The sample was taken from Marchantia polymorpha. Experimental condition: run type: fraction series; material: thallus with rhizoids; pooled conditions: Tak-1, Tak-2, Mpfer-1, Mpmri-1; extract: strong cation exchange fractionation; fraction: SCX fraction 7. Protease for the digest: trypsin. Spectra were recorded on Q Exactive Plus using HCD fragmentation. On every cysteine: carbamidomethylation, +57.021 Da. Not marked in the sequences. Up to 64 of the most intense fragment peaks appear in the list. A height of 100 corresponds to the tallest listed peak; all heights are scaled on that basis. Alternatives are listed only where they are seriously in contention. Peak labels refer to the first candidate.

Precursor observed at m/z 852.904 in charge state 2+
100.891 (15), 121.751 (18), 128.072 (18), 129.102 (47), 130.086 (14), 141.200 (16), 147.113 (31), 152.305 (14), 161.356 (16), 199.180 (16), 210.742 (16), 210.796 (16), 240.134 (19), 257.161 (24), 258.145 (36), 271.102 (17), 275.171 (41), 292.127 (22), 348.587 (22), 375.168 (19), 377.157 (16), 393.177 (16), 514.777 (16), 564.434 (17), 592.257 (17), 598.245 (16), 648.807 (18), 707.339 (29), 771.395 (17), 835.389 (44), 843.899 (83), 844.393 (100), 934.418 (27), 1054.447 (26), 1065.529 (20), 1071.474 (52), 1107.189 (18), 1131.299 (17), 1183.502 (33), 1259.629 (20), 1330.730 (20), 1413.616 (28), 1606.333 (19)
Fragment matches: 129.102 -> y1-18, 130.086 -> y1-17, 147.113 -> y1, 257.161 -> y2-18, 258.145 -> y2-17, 275.171 -> y2, 292.127 -> b2, 375.168 -> b3-18, 393.177 -> b3, 592.257 -> b10-17^2, 707.339 -> y12^2, 843.899 -> prec-18^2, 844.393 -> prec-17^2, 934.418 -> y8, 1054.447 -> b9-17, 1071.474 -> b9, 1183.502 -> b10-17, 1413.616 -> b12-17
Top hit: QYTIQHGENEMVQK
Reliability: 90%
Competing matches: none close
Modifications: none; Explained intensity: 59%; Cleavages seen: 6 of 13; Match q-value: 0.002